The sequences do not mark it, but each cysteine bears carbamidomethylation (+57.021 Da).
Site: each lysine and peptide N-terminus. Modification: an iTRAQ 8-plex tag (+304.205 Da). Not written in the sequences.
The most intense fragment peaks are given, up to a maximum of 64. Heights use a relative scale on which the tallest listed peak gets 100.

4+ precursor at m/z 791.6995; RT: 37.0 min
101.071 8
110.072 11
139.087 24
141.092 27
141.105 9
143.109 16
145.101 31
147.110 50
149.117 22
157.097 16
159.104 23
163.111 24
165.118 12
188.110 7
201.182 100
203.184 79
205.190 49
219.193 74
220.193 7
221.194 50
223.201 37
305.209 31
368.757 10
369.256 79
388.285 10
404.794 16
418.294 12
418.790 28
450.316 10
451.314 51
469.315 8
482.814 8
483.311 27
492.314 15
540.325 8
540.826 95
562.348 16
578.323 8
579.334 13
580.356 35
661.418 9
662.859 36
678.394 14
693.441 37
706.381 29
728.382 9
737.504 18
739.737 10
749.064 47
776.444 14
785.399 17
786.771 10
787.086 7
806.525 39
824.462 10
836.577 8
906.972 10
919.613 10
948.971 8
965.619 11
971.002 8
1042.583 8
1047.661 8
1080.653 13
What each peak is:
| m/z | ion |
|---|---|
| 451.314 | y1 |
| 580.356 | y2 |
| 693.441 | y3 |
| 806.525 | y4 |
| 919.613 | y5 |
| 1047.661 | y6 |
| 1042.583 | y12(2+) |
| 737.504 | b1 |
| 369.256 | b1(2+) |
| 836.577 | b2 |
| 418.790 | b2(2+) |
| 965.619 | b3 |
| 483.311 | b3(2+) |
| 1080.653 | b4 |
| 540.826 | b4(2+) |
| 662.859 | b6(2+) |
| 728.382 | b7(2+) |
| 785.399 | b8(2+) |
| 706.381 | b10(3+) |
| 749.064 | b11(3+) |
| 786.771 | b12(3+) |
| 824.462 | b13(3+) |
| 562.348 | y2-H2O |
| 101.071 | immonium Q |
| 305.209 | tag ion |
Best hit: KVEN[Deamidated]EDMNKDQILLEK (very strong, 99%)
Modified residues: deamidation on N4
Molecular formula: C110[13C]28H235N33[15N]4O43S
Calculated mass: 3162.7881 Da
Mass error: -6.1 ppm
Bonds covered: 13 of 15
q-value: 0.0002
Measured neutral mass: 3162.769 Da
Order not fixed by the main ion series: E5-D6, K9-D10

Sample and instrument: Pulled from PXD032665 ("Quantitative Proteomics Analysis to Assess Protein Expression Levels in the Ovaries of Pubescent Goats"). Taxon: Capra hircus. The proteins underwent trypsin digestion. What were the spectra measured on? Q Exactive HF.